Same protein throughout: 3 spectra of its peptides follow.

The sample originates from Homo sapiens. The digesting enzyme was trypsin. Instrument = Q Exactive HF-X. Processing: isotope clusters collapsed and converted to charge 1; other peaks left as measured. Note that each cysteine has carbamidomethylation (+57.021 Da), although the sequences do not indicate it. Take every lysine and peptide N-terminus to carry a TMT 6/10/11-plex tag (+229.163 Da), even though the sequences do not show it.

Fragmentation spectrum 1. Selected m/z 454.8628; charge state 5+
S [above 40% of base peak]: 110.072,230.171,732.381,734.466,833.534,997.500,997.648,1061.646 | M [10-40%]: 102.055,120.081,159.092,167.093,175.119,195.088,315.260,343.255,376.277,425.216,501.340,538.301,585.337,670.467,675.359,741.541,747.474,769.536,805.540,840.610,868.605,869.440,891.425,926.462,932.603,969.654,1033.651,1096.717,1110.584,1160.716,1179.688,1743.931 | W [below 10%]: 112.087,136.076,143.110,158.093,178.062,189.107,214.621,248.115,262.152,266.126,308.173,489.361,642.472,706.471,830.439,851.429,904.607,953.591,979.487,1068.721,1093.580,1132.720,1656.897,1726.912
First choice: M(+15.99)KVVEVLAGHGHLYSR - very high
Interpreted peaks:
ion	m/z
E immonium	102.055
H immonium	110.072
R-NH3 immonium	112.087
Y immonium	136.076
y1-NH3	158.093
int(GH-CO)	167.093
y1	175.119
int(GH)	195.088
intact tag	230.171
y2	262.152
int(AGH)	266.126
y14^5	308.173
y3	425.216
y4	538.301
b2-CH4SO	670.467
y5	675.359
a2	706.471
y6	732.381
b2	734.466
b3-CH4SO	769.536
a3	805.540
b3	833.534
y7-H2O	851.429
b4-CH4SO	868.605
y7	869.440
a4	904.607
y8	926.462
b4	932.603
y9-H2O	979.487
y9	997.500
b5-CH4SO	997.648
a5	1033.651
b5	1061.646
b6-CH4SO	1096.717
y10	1110.584
a6	1132.720
b6	1160.716

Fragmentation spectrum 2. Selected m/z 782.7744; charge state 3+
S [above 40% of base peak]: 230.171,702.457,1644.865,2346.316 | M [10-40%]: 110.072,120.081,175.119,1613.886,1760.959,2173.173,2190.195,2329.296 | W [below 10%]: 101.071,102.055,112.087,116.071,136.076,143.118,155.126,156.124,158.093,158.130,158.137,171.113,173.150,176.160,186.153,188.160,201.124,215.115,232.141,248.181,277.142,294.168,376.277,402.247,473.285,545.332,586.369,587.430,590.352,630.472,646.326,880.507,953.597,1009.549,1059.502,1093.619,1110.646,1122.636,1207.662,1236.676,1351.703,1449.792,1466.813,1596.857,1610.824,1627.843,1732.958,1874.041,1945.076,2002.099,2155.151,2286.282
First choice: KDHRDNLEFFLAGIGR - very high
Interpreted peaks:
ion	m/z
E immonium	102.055
H immonium	110.072
R-NH3 immonium	112.087
F immonium	120.081
int(GI-CO)	143.118
y1-NH3	158.093
int(GI)	171.113
y1	175.119
y2-NH3	215.115
intact tag	230.171
y2	232.141
int(HR)	294.168
y4	402.247
y5	473.285
y6	586.369
b1	587.430
b2	702.457
y8	880.507
y9	1009.549
b5-NH3	1093.619
b5	1110.646
y10	1122.636
b6-NH3	1207.662
y11	1236.676
y12	1351.703
b8-NH3	1449.792
b8	1466.813
b9-NH3	1596.857
b9	1613.886
y14-NH3	1627.843
y14	1644.865
a10	1732.958
b10	1760.959
b11	1874.041
b12	1945.076
b13	2002.099
precursor	2346.316

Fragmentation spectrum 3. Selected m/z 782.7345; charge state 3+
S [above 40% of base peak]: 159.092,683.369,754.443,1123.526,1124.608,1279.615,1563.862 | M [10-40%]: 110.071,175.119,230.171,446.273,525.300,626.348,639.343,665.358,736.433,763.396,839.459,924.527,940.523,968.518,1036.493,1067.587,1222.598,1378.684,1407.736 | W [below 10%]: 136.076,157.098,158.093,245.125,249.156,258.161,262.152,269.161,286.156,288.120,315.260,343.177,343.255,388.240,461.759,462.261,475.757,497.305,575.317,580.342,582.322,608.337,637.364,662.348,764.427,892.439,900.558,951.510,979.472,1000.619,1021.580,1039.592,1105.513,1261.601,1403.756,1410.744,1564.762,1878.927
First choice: GTHTGVWVGVSGSETSEALSR - very high
Interpreted peaks:
ion	m/z
H immonium	110.071
int(GV)	157.098
y1-NH3	158.093
W immonium	159.092
y1	175.119
intact tag	230.171
y2-NH3	245.125
int(VW-CO)	258.161
y2	262.152
int(VW)	286.156
int(SEA)	288.120
int(GVW)	343.177
b2	388.240
y4	446.273
b7-H2O^2	475.757
a3	497.305
b3	525.300
y5	575.317
b4-H2O	608.337
b4	626.348
y6	662.348
b5-H2O	665.358
b5	683.369
y7	763.396
b6-H2O	764.427
y8	892.439
a7	940.523
b7	968.518
y9	979.472
y10	1036.493
a8	1039.592
b8	1067.587
y11-H2O	1105.513
y11	1123.526
b9	1124.608
y12	1222.598
y13-H2O	1261.601
y13	1279.615
y14	1378.684
y15	1564.762

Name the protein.
Fatty acid synthase (FASN, P49327).